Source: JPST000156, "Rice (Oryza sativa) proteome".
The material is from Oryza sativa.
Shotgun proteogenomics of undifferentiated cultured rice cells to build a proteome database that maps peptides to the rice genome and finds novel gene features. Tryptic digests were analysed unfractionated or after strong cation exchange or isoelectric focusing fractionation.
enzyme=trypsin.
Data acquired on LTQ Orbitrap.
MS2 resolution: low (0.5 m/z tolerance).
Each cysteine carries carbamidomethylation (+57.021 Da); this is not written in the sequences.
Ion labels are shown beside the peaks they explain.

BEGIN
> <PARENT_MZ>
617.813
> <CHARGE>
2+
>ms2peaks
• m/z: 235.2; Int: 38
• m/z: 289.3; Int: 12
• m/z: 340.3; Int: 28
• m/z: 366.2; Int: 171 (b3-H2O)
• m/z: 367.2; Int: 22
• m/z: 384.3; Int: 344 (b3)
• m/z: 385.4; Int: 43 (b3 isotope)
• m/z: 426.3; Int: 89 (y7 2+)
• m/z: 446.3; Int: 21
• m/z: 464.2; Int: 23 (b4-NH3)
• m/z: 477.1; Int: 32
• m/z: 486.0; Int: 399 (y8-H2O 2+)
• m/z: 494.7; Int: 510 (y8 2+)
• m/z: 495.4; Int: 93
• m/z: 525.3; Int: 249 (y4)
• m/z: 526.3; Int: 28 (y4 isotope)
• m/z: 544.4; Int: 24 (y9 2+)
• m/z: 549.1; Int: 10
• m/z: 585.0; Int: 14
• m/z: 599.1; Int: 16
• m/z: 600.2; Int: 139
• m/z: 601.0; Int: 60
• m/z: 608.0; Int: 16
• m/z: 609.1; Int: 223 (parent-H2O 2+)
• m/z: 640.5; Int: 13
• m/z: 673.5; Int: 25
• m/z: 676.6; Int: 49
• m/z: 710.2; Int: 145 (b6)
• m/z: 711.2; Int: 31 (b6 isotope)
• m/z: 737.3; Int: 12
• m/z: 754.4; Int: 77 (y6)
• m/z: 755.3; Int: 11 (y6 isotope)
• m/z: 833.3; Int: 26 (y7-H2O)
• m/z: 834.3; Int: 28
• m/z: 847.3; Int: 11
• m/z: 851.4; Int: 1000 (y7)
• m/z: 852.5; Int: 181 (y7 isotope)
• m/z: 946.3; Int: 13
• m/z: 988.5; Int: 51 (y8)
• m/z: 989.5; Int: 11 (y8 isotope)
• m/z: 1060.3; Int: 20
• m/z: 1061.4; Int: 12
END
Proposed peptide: FVHPNDHVNR
Posterior probability: 99%
Modifications: none
Elemental formula: C54H79N19O15
Intensity explained: 84%
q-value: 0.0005
Order not shown by the fragments: N5-D6, H7-R10